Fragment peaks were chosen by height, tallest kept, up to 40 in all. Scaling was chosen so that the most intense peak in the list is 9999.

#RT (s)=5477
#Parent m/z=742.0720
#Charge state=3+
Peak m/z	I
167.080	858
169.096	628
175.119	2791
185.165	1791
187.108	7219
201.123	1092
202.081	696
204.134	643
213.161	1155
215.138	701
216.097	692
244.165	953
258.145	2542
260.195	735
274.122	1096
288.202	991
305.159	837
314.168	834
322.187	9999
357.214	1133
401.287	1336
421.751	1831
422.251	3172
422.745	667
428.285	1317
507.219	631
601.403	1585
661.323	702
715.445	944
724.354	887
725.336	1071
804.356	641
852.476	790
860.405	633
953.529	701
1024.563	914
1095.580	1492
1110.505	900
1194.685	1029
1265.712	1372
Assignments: 260.195 -> y2 | 428.285 -> y4 | 715.445 -> y7 | 852.476 -> y8 | 953.529 -> y9 | 1024.563 -> y10 | 1194.685 -> y12 | 1265.712 -> y13 | 258.145 -> b2 | 357.214 -> b3 | 860.405 -> b8
Matches:
1. AK(cm)VNSSSQVAVAATHSLSPALK: 0.40
Observed mass: 2223.194 Da

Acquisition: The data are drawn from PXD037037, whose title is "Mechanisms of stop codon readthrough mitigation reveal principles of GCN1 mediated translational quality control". The study's record names Caenorhabditis elegans and Homo sapiens. Proteolysis: trypsin. Fragmentation was carried out by HCD, with Q Exactive HF as the instrument.